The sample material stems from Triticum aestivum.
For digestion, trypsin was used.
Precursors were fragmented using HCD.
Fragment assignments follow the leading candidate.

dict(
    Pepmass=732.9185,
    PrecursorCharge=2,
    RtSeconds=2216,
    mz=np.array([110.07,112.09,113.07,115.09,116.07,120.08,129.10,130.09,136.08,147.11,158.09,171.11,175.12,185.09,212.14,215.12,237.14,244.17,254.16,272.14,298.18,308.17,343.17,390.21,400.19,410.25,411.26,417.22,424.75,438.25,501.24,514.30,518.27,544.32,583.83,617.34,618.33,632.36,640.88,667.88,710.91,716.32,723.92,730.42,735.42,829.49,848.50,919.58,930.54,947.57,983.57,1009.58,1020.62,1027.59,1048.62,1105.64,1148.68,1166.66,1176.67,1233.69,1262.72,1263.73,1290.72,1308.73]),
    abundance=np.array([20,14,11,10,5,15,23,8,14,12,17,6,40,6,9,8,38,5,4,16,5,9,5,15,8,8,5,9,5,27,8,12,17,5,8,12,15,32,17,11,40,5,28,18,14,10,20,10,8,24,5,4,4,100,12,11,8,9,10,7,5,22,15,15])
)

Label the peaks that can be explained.
y_1	175.12
y_5	417.22
y_6	518.27
y_7	617.34
y_8	730.42
y_9	829.49
y_10	930.54
y_11	1027.59
y_11²⁺	514.30
y_13²⁺	640.88
b_2	185.09
b_4	438.25
b_7	735.42
b_8	848.50
b_8²⁺	424.75
b_9	947.57
b_10	1048.62
b_11	1105.64
b_12	1176.67
b_13	1233.69
b_14	1290.72
y_1-NH3	158.09
y_2-NH3	215.12
y_3-NH3	272.14
y_4-NH3	343.17
y_5-NH3	400.19
y_6-NH3	501.24
y_11-H2O	1009.58
y_12-NH3	1166.66
y_12-NH3²⁺	583.83
y_13-NH3	1263.73
y_13-NH3²⁺	632.36
y_14-NH3²⁺	667.88
b_11-H2O²⁺	544.32
a_4	410.25
a_9	919.58
a_10	1020.62
a_12	1148.68
a_14	1262.72
precursor-H2O²⁺	723.92
int. PTV	298.18
int. PTVL	411.26
R-NH3 immonium	112.09

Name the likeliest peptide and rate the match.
{"(ac)-AAPRPTVLVTGAGGR": "confident, 99%"}

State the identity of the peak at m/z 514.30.
You are looking at y_11²⁺ at m/z 514.30, which corresponds to the last 11 residues (PTVLVTGAGGR), charge 2+.

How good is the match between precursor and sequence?
The error is +1.1 ppm, given a calculated m/z of 732.9177.

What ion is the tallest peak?
The peak at m/z 1027.59 is assigned to y_11, which represents the last 11 residues (PTVLVTGAGGR), charge 1+.